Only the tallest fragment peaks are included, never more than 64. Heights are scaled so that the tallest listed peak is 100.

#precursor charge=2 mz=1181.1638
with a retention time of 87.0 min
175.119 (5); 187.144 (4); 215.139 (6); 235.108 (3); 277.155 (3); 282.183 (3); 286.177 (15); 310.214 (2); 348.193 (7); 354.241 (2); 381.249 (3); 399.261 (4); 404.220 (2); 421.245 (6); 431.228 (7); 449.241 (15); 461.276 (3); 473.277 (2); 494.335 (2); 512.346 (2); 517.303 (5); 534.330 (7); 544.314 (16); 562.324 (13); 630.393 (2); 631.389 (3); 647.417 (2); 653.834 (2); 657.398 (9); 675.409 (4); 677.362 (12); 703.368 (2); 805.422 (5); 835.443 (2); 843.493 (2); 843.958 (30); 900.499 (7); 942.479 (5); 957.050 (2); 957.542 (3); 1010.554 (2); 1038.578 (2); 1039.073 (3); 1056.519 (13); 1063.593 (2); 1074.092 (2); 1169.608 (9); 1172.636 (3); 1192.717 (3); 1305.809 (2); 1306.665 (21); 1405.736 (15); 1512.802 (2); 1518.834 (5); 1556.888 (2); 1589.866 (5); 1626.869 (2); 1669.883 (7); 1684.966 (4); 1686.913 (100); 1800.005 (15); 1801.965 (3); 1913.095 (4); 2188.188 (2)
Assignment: TLAYLLPAIVHINHQPYLER (99%)
Modifications: none
Elemental formula: C111H173N29O28
Theoretical neutral mass: 2360.3005 Da
Bonds covered: 15 of 19
Organism: Homo sapiens
Neutral mass: 2360.313 Da
Residues the ladder does not order: T1-L2, P16-E19
Explained peaks:
175.119 (5) <y1>; 187.144 (4) <a2>; 215.139 (6) <b2>; 235.108 (3) <int(AY)>; 277.155 (3) <int(YL)>; 282.183 (3) <int(LPA)>; 286.177 (15) <b3>; 310.214 (2) <unknown>; 348.193 (7) <int(LAY)>; 354.241 (2) <unknown>; 381.249 (3) <int(PAIV)>; 399.261 (4) <unknown>; 404.220 (2) <unknown>; 421.245 (6) <a4>; 431.228 (7) <b4-H2O>; 449.241 (15) <b4>; 461.276 (3) <int(LAYL)>; 473.277 (2) <unknown>; 494.335 (2) <unknown>; 512.346 (2) <unknown>; 517.303 (5) <unknown>; 534.330 (7) <a5>; 544.314 (16) <b5-H2O>; 562.324 (13) <b5>; 630.393 (2) <unknown>; 631.389 (3) <int(PAIVHI)>; 647.417 (2) <a6>; 653.834 (2) <y10++>; 657.398 (9) <b6-H2O>; 675.409 (4) <b6>; 677.362 (12) <y5>; 703.368 (2) <y11++>; 805.422 (5) <y6>; 835.443 (2) <y14-NH3++>; 843.493 (2) <b8>; 843.958 (30) <y14++>; 900.499 (7) <y15++>; 942.479 (5) <y7>; 957.050 (2) <y16++>; 957.542 (3) <unknown>; 1010.554 (2) <unknown>; 1038.578 (2) <y17++>; 1039.073 (3) <y17++ M+1>; 1056.519 (13) <y8>; 1063.593 (2) <unknown>; 1074.092 (2) <y18++>; 1169.608 (9) <y9>; 1172.636 (3) <precursor-NH3++>; 1192.717 (3) <b11>; 1305.809 (2) <b12>; 1306.665 (21) <y10>; 1405.736 (15) <y11>; 1512.802 (2) <unknown>; 1518.834 (5) <y12>; 1556.888 (2) <b14>; 1589.866 (5) <y13>; 1626.869 (2) <unknown>; 1669.883 (7) <y14-NH3>; 1684.966 (4) <b15>; 1686.913 (100) <y14>; 1800.005 (15) <y15>; 1801.965 (3) <unknown>; 1913.095 (4) <y16>; 2188.188 (2) <unknown>

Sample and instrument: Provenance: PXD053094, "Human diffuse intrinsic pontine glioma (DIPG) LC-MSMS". The sample comes from Homo sapiens. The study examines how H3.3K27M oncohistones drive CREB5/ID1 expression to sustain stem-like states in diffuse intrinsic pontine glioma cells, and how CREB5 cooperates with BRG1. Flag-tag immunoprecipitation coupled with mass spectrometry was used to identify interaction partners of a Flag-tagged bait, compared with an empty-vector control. Experimental condition: material: anti-Flag immunoprecipitate from whole-cell lysate; extract: Flag affinity pull-down, SDS-PAGE gel bands. Digestion protease: trypsin. MS instrument: Q Exactive HF | fragmentation: HCD.